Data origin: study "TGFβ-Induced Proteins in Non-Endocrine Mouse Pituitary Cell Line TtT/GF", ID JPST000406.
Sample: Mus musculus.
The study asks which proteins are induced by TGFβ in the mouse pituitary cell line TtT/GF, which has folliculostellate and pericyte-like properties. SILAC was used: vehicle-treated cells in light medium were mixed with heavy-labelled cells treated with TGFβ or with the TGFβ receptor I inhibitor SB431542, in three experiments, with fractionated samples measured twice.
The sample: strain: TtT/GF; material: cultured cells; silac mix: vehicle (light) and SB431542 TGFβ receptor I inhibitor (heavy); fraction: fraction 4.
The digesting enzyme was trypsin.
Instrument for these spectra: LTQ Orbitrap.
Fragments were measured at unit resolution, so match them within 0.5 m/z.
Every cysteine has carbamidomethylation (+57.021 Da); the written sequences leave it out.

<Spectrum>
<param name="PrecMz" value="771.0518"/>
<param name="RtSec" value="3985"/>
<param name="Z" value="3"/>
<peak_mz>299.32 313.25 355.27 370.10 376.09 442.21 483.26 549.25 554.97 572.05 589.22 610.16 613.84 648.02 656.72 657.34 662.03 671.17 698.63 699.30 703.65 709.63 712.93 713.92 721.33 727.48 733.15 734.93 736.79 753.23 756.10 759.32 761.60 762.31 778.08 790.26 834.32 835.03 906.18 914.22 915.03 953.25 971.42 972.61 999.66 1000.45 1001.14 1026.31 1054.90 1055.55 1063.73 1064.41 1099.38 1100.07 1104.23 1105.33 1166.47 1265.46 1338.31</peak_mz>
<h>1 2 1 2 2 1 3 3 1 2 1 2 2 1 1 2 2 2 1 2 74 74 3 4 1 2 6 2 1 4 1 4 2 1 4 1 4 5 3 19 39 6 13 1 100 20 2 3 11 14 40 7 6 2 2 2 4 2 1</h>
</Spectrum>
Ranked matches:
#1 LAQGICLELSEASSCEEFK[Label:13C(6)]K[Label:13C(6)] 0.99
Elemental formula: C85[13C]12H159N25O35S2 | Monoisotopic mass: 2310.1274 Da | Precursor error: +2.6 ppm | Bond coverage: 10 of 19 | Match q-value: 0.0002 | Taxon: Mus musculus | Precursor neutral mass: 2310.134 Da | Residues the ladder does not order: L7-E8, S10-E11, S13-K20
Identified fragments:
ion	m/z
b3	313.25
b5	483.26
y9++	549.25
y11++	657.34
y18+++	709.63
y12++	713.92
y14++	835.03
y15++	915.03
y16++	971.42
y17++	999.66
y8	1026.31
y18-H2O++	1054.90
y18++	1063.73
y19++	1099.38